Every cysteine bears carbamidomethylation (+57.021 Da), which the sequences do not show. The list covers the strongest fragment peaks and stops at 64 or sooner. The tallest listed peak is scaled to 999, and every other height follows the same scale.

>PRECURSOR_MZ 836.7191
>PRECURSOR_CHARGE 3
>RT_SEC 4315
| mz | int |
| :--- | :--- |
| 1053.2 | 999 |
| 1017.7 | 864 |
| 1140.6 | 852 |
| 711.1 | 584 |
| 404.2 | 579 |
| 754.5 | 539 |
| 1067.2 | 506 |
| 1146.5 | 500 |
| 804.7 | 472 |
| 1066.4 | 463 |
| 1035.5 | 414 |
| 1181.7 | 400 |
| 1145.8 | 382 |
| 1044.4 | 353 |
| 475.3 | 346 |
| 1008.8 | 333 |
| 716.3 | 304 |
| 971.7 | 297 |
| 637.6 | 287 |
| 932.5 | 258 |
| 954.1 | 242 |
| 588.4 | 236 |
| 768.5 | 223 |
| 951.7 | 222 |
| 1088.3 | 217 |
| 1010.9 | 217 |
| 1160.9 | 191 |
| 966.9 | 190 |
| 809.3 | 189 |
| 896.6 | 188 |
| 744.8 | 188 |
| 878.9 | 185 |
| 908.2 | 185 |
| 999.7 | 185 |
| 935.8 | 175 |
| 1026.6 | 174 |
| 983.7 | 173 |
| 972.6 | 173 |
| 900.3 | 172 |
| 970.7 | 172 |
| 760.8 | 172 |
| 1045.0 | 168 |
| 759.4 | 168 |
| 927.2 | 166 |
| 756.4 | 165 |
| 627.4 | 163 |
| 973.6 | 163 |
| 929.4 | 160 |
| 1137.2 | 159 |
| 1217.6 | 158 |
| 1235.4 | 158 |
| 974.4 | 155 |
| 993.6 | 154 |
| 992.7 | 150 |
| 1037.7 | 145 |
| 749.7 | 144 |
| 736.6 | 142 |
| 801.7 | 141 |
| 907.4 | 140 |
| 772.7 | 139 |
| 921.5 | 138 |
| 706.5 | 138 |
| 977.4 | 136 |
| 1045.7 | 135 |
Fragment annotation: 404.2 (y3) | 475.3 (y4) | 588.4 (y5) | 716.3 (y6) | 637.6 (y11 2+) | 711.1 (y12 2+) | 754.5 (y13 2+) | 804.7 (y14 2+) | 878.9 (y15 2+) | 971.7 (y17 2+) | 1045.0 (y18 2+) | 1160.9 (y21 2+) | 900.3 (b9) | 1235.4 (b12) | 768.5 (b15 2+) | 1017.7 (b19 2+) | 1053.2 (b20 2+) | 1145.8 (b21 2+) | 1181.7 (b22 2+) | 759.4 (b15-H2O 2+) | 1137.2 (b21-H2O 2+)
Match: TSSSGFADFTSFGNEEQQLAWAK
Assignment confidence: high, 99%
Modifications: none
Calculated mass: 2507.1241 Da
Precursor mass error: +4.5 ppm
Bond coverage: 15 of 22
Protein match: Epidermal growth factor receptor substrate 15-like 1 (Eps15l1, Q60902)

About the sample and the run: The study covers Mus musculus and Rattus norvegicus. The proteins underwent trypsin digestion. Acquired with CID fragmentation. Fragment masses are of low resolution, good to about 0.5 m/z.